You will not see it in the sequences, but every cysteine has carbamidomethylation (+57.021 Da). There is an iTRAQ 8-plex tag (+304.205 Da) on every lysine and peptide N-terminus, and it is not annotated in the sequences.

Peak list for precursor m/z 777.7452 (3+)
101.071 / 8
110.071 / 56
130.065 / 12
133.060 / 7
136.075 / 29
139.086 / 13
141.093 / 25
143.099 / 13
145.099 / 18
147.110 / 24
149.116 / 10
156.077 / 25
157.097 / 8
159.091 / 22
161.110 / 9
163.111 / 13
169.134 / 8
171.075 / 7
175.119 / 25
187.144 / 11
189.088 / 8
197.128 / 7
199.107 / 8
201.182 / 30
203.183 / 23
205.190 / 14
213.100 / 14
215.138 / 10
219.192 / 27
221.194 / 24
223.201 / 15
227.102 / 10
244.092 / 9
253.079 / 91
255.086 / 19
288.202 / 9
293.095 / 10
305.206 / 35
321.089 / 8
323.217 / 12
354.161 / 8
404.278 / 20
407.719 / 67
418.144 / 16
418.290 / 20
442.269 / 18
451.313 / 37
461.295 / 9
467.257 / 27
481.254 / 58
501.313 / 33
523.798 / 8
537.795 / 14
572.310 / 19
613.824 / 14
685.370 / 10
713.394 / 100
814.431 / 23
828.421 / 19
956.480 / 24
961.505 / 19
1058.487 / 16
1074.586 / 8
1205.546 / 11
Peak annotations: 175.119 is y1; 501.313 is y4; 713.394 is y6; 828.421 is y7; 956.480 is y8; 442.269 is b1; 814.431 is b5; 407.719 is b5^2; 961.505 is b6; 481.254 is b6^2; 1074.586 is b7; 537.795 is b7^2; 572.310 is b8-18^2; 101.071 is immonium Q; 110.071 is immonium H
Possible sequences:
1. HSIGDFLSTLQDPDLNVR 99%
Mods: only the fixed ones; Formula: C95[13C]7H163N28[15N]O33; Theoretical neutral mass: 2330.2173 Da; Intensity explained: 37%; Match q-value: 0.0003; Protein match: TATA-binding protein interacting (TIP20) domain-containing protein (C7M84_018283, A0A423SHU4); Neutral mass: 2330.214 Da; Residues the ladder does not order: S2-D5, S8-L10, P13-D14, L15-V17

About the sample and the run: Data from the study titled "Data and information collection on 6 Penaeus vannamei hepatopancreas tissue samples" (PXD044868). This one is from Penaeus vannamei. Recorded for this sample: material: hepatopancreas; treatment: white spot syndrome virus infection; time: 12 h post infection. Proteolysis was carried out with trypsin. Instrument = Q Exactive HF.